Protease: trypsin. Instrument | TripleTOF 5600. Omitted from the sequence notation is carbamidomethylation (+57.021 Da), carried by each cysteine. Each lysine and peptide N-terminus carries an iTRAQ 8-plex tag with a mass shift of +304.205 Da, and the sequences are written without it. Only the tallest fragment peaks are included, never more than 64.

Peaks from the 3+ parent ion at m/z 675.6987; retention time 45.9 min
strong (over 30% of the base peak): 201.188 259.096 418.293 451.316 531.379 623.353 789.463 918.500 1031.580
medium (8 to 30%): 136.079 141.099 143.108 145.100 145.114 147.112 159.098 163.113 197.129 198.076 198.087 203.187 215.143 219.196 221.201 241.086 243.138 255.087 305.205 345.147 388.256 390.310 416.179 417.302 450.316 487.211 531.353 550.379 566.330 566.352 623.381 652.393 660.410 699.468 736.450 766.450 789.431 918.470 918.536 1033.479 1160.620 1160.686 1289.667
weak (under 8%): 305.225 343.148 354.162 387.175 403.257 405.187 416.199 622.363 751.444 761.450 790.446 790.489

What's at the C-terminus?
Lysine, K.

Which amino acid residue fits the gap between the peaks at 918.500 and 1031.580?
They sit 113.080 apart, and that matches leucine or isoleucine (L/I) (residue mass 113.084).

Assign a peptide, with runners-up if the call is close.
LIEEELEELGDK - confident, 99%

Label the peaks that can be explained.
b1 418.293
y1 451.316
b2 531.379
y2 566.352
y3 623.353
b3 660.410
y4 736.450
b4 789.463
b5 918.500
b6 1031.580
b7 1160.620
b8 1289.667

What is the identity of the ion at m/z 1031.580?
The peak at m/z 1031.580 is assigned to b6, which represents the first 6 residues (LIEEEL), charge 1+.

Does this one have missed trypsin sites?
Missed cleavages: none.

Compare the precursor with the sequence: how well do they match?
We calculate m/z 675.7119, so the error is -19.5 ppm.

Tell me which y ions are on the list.
y1, y2, y3 and y4.